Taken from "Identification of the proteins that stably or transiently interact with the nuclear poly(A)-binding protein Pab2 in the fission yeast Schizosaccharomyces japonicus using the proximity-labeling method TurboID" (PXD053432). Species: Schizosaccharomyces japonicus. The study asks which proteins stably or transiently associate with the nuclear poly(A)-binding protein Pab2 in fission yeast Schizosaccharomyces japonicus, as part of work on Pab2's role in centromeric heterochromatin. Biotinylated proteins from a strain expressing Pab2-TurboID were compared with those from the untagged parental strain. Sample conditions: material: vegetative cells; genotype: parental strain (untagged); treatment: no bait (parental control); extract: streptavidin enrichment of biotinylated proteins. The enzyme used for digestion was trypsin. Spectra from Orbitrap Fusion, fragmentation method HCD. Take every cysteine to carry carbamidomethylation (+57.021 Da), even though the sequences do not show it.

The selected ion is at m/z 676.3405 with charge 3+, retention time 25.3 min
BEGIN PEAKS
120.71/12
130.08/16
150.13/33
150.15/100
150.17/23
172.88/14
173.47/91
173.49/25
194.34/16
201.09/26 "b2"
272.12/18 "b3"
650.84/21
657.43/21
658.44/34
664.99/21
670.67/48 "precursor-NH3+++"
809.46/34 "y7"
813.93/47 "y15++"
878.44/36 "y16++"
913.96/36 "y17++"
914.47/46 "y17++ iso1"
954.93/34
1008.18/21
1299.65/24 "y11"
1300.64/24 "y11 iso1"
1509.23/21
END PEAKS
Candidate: AEAEAAGKPYETPVTLHDK
Assignment confidence: highly likely, 90%
Alternative assignments: none close
Modified residues: none
Formula: C89H139N23O31
Calculated mass: 2026.0007 Da
Mass error: -0.5 ppm
Bonds covered: 5 of 18
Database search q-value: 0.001
Taxon: Schizosaccharomyces japonicus
Stretches of unproven order: A1-E2, A5-K8, P9-T12, P13-K19